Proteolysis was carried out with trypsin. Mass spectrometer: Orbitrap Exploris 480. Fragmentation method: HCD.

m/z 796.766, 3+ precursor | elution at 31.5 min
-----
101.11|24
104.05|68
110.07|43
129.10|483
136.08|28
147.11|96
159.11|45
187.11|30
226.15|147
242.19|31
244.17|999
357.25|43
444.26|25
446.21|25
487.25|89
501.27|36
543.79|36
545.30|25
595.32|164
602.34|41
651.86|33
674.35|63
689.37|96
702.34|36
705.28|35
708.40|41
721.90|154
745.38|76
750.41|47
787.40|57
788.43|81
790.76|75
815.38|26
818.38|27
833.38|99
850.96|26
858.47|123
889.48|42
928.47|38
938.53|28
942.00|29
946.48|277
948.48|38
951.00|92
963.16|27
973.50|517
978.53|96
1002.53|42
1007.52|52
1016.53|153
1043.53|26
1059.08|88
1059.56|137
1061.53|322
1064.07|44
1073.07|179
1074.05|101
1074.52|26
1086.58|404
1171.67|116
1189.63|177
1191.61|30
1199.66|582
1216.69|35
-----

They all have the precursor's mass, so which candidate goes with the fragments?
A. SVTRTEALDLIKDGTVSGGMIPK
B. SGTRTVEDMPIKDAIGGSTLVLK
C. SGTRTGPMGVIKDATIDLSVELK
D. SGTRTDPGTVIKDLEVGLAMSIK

A, which is SVTRTEALDLIKDGTVSGGMIPK. Matched fragment ions of the b and y series: 27 for A, 2 for B, 3 for C and 1 for D.

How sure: 0.99
Assignments:
mz,ion
101.11,immonium K
104.05,immonium M
129.10,y1-H2O
147.11,y1
159.11,a2
187.11,b2
226.15,y2-H2O
242.19,IK internal
244.17,y2
444.26,b4
487.25,b9++
543.79,b10++
545.30,b5
595.32,y12++
602.34,y6
651.86,y13++
674.35,b6
689.37,y7
708.40,y14++
721.90,b13++
745.38,b7
750.41,b14++
788.43,y8
790.76,p-H2O+++
858.47,b8
889.48,y9
942.00,b19-H2O++
951.00,b19++
973.50,b9
1007.52,b20-H2O++
1016.53,b20++
1043.53,y11-H2O
1061.53,y11
1073.07,b21++
1086.58,b10
1171.67,a11
1189.63,y12
1199.66,b11